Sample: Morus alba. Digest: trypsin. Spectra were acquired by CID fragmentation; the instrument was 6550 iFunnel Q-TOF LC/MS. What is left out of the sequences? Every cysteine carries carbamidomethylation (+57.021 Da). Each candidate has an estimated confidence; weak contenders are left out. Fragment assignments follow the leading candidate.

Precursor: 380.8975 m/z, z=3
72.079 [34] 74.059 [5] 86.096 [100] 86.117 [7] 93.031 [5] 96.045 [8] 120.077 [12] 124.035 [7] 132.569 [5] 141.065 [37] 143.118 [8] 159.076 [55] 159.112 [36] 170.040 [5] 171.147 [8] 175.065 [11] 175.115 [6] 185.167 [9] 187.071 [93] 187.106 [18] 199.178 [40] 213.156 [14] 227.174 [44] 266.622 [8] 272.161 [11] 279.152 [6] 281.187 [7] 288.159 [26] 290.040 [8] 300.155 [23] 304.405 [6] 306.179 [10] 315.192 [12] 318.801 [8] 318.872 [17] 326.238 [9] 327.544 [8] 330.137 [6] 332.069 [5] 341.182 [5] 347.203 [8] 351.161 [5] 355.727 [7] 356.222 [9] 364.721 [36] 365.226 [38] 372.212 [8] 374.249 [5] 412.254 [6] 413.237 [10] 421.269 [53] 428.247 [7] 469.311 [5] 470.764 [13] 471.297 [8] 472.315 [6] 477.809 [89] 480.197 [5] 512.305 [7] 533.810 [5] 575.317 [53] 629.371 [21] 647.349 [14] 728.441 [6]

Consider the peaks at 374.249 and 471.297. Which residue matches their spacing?
The interval measures 97.048 and matches proline (P), residue mass 97.053.

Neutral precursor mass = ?
The value is 1139.671 Da, the product of (m/z − 1.00728) and 3.

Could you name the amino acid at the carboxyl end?
Arginine, R.

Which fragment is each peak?
374.25 = y3, 471.30 = y4, 629.37 = y6, 315.19 = y6++, 728.44 = y7, 364.72 = y7++, 421.27 = y8++, 477.81 = y9++, 318.87 = y9+++, 187.07 = b2, 300.16 = b3, 413.24 = b4, 512.31 = b5, 306.18 = y6-H2O++, 412.25 = y8-H2O++, 533.81 = y10-NH3++, 159.08 = a2, 272.16 = a3, 199.18 = int. LL-CO, 227.17 = int. LL, 72.08 = imm. V, 74.06 = imm. T, 86.10 = imm. L/I

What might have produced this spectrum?
GELLVGTPAKR (confidence 99%)